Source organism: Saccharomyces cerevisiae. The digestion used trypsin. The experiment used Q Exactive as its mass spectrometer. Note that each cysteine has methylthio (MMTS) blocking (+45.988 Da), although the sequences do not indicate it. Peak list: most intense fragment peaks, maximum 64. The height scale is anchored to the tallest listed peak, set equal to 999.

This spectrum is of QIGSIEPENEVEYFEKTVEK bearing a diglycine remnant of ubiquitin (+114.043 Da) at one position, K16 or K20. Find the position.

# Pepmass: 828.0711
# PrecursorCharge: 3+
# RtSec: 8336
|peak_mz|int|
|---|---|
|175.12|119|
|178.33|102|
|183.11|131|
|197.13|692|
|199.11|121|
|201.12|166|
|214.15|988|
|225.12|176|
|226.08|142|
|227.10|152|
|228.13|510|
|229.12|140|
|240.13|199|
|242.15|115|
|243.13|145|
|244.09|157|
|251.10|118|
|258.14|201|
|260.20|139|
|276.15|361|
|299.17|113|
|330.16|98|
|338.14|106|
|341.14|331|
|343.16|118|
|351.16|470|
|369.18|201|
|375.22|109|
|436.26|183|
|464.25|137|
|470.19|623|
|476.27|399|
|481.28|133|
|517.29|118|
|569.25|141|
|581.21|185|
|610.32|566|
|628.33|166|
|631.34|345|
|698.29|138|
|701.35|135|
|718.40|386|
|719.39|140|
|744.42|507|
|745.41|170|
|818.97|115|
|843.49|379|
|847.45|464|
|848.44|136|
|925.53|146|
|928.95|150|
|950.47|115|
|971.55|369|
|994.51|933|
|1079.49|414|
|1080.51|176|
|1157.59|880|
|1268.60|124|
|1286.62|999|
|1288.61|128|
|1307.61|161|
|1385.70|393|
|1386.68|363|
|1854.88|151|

The answer is K16, corresponding to QIGSIEPENEVEYFEK(+114.04)TVEK. When tested against y2 at 276.15, y3 at 375.22 and y4 at 476.27, the placement at K16 holds and the placement at K20 does not.

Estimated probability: 90%
Peak identities: 183.11 (int(SI-H2O)) | 199.11 (int(EP-CO)) | 201.12 (int(SI)) | 214.15 (a2) | 225.12 (b2-NH3) | 226.08 (int(EN-H2O)) | 227.10 (int(EP)) | 229.12 (int(EV)) | 242.15 (b2) | 243.13 (int(IE)) | 244.09 (int(EN)) | 258.14 (y2-H2O) | 276.15 (y2) | 299.17 (b3) | 330.16 (int(SIE)) | 341.14 (int(PEN)) | 343.16 (int(NEV)) | 369.18 (b4-NH3) | 375.22 (y3) | 470.19 (int(EPEN)) | 476.27 (y4) | 481.28 (b5-H2O) | 569.25 (int(PENEV)) | 610.32 (b6-H2O) | 628.33 (b6) | 698.29 (int(PENEVE)) | 718.40 (y5) | 847.45 (y6) | 950.47 (b9-H2O) | 994.51 (y7) | 1079.49 (b10-H2O) | 1157.59 (y8) | 1268.60 (y9-H2O) | 1286.62 (y9) | 1307.61 (b12-H2O) | 1385.70 (y10) | 1854.88 (y14)